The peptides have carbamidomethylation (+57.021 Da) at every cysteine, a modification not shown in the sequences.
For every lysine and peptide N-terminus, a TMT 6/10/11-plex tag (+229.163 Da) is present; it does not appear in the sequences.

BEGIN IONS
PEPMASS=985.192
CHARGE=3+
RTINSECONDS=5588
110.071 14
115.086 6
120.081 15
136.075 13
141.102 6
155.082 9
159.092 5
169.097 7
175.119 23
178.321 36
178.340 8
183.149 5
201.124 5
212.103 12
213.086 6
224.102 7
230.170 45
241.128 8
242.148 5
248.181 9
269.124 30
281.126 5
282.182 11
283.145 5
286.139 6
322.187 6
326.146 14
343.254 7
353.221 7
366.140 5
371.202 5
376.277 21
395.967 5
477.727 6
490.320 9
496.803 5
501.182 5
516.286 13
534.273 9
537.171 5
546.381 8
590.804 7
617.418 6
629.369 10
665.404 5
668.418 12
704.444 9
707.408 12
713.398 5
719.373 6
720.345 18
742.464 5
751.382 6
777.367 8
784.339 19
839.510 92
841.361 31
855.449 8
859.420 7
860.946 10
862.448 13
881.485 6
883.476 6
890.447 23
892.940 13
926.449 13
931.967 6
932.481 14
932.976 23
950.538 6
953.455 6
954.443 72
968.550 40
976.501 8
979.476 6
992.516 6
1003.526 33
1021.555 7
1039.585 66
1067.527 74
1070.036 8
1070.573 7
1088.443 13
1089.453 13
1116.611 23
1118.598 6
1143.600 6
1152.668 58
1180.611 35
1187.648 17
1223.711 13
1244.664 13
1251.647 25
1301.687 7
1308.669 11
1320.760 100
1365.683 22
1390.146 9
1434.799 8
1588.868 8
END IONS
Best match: M(+15.99)EYDGILIAGGPGNPALAEPLIQNVR
Confidence: 0.99
Alternatives: none
Modified residues: oxidation on M1
Explained intensity: 66%
Bonds covered: 19 of 25
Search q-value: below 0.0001
Protein's organism: Homo sapiens
Precursor neutral mass: 2952.554 Da
Stretches of unproven order: M1-D4, P12-G13, Q23-V25
Marked peaks: 136.08 -> Y immonium; 141.10 -> internal PA-CO; 155.08 -> internal GP; 169.10 -> internal PA; 175.12 -> y1; 212.10 -> internal NP; 230.17 -> whole tag; 242.15 -> internal IQ; 269.12 -> internal PGN; 282.18 -> internal PAL; 286.14 -> internal DGI; 326.15 -> internal GPGN; 371.20 -> y3-NH3; 516.29 -> y4; 629.37 -> y5; 742.46 -> y6; 784.34 -> b4; 839.51 -> y7; 841.36 -> b5; 890.45 -> b6-CH4SO; 926.45 -> a6; 950.54 -> y8-H2O; 954.44 -> b6; 968.55 -> y8; 1003.53 -> b7-CH4SO; 1039.59 -> y9; 1067.53 -> b7; 1116.61 -> b8-CH4SO; 1152.67 -> y10; 1180.61 -> b8; 1187.65 -> b9-CH4SO; 1223.71 -> y11; 1244.66 -> b10-CH4SO; 1251.65 -> b9; 1301.69 -> b11-CH4SO; 1308.67 -> b10; 1320.76 -> y12; 1365.68 -> b11; 1434.80 -> y13; 1588.87 -> y15

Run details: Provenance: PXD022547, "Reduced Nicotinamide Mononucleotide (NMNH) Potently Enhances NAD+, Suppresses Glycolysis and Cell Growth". The origin of the sample is Homo sapiens. Recorded for this sample: material: cultured cells. Protein cleavage by trypsin. Spectra from Orbitrap Fusion Lumos, fragmentation method HCD.